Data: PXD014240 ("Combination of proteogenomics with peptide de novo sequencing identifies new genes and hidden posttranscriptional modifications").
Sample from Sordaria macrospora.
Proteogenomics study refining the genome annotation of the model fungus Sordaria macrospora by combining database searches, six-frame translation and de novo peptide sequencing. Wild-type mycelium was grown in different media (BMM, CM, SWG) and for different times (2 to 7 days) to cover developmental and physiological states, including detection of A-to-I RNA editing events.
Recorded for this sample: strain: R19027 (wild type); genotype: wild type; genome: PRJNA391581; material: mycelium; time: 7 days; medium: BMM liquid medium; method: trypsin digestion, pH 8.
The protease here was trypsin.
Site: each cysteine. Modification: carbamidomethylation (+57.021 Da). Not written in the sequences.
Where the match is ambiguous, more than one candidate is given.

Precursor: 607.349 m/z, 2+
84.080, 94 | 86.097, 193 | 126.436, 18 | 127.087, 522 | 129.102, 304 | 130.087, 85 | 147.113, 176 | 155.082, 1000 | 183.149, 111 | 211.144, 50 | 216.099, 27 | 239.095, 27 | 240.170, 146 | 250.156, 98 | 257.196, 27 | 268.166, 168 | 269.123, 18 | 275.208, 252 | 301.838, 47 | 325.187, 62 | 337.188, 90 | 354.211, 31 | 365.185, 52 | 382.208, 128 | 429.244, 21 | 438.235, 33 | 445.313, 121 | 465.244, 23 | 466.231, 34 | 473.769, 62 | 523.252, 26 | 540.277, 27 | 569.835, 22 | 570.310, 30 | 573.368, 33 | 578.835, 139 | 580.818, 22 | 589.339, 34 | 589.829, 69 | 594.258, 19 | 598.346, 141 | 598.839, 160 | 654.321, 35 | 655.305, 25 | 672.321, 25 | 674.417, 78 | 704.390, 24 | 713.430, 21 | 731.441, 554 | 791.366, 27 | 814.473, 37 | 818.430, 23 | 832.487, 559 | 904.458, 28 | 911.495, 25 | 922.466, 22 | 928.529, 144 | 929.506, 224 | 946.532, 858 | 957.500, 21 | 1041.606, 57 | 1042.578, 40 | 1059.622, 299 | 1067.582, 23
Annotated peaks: y1 +K at 147.113 | y2 +K at 275.208 | y4 +GI at 445.313 | y5 +Q at 573.368 | y6 +T at 674.417 | y7 +G at 731.441 | y8 +T at 832.487 | y9 +N at 946.532 | y9²⁺ at 473.769 | y10 +L at 1059.622 | y11²⁺ +P at 578.835 | b2 +GP at 155.082 | b3 +L at 268.166 | b4 +N at 382.208 | b6 +TG at 540.277 | b11 at 1067.582 | y1-H2O at 129.102 | y1-NH3 at 130.087 | y2-H2O at 257.196 | y7-H2O at 713.430 | y8-H2O at 814.473 | y9-H2O at 928.529 | y9-NH3 at 929.506 | y10-H2O at 1041.606 | y10-NH3 at 1042.578 | y11-H2O²⁺ at 569.835 | b3-H2O at 250.156 | b4-NH3 at 365.185 | b5-H2O at 465.244 | b5-NH3 at 466.231 | b6-NH3 at 523.252 | b10-NH3 at 922.466 | a2 at 127.087 | a3 at 240.170 | a4 at 354.211 | prec-H2O²⁺ at 598.346 | prec-NH3²⁺ at 598.839 | int. PL-CO at 183.149 | int. PL at 211.144 | int. NT at 216.099 | int. PLN at 325.187 | K-NH3 immonium at 84.080 | L/I immonium at 86.097
Assignment: GPLNTGTQGIKK
P(correct): 0.99
Chemical formula: C52H92N16O17
Calculated mass: 1212.6826 Da
Bonds covered: 10 of 11